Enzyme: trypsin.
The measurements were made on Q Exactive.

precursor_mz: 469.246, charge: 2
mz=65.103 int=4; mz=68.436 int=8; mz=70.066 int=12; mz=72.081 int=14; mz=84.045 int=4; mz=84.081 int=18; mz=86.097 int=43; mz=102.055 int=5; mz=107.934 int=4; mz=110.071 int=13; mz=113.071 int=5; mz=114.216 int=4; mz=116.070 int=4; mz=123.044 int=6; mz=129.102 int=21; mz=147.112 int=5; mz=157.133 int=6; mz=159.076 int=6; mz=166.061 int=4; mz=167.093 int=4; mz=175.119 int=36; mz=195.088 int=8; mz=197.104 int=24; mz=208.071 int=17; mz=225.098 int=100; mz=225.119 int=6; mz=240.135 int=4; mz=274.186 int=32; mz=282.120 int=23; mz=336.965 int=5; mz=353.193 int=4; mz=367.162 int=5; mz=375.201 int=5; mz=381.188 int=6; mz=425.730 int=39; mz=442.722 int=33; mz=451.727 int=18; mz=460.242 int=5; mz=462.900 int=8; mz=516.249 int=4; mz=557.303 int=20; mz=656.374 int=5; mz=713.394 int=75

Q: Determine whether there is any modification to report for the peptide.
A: No reportable modification.

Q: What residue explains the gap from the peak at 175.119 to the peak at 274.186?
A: The distance between the peaks is 99.067, which fits the residue mass of valine (V), 99.068.

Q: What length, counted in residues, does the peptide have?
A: Residues: 9.

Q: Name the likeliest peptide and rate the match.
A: SHGVGPEVR (high, 99%)

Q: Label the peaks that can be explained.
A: 70.07 immonium P, 72.08 immonium V, 84.05 immonium E-H2O, 102.06 immonium E, 110.07 immonium H, 167.09 HG-CO internal, 175.12 y1, 195.09 HG internal, 197.10 a2, 225.10 b2, 274.19 y2, 282.12 b3, 353.19 a4, 381.19 b4, 425.73 y8++, 460.24 precursor-H2O++, 557.30 y5, 656.37 y6, 713.39 y7